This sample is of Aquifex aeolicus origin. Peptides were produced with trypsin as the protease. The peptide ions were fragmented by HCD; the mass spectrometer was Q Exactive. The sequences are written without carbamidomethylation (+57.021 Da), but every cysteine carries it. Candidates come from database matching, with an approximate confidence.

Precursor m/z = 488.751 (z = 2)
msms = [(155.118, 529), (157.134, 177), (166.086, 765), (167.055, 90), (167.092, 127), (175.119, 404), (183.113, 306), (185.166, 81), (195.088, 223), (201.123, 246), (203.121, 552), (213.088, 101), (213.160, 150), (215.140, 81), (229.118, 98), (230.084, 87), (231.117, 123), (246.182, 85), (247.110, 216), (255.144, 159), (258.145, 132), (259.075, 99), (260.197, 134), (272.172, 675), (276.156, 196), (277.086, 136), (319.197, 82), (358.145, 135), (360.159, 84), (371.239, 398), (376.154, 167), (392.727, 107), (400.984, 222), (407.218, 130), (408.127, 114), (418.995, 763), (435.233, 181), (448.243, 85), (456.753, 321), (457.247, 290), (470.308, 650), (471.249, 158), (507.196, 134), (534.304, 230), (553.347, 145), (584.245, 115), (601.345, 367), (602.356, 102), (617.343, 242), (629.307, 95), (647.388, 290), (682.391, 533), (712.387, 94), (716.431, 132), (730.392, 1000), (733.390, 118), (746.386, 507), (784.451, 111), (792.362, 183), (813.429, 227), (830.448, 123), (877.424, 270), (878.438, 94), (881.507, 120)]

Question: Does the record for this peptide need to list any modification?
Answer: Yes, as follows: oxidation on M2.

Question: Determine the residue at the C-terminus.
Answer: It is arginine (R).

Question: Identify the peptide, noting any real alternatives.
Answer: {"VM[+15.9949]EMVVPR": "98%"}

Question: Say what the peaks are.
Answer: 175.119 y1 | 183.113 b2-CH4SO | 247.110 b2 | 255.144 y2-NH3 | 272.172 y2 | 358.145 b3-H2O | 360.159 internal EMV | 371.239 y3 | 376.154 b3 | 408.127 internal M[+15.9949]EM | 456.753 p-CH4SO^2 | 470.308 y4 | 507.196 b4 | 601.345 y5 | 712.387 y6-H2O | 730.392 y6 | 813.429 y7-CH4SO | 877.424 y7

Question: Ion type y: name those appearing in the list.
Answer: y1, y2, y3, y4, y5, y6 and y7.

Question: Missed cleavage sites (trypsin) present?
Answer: No.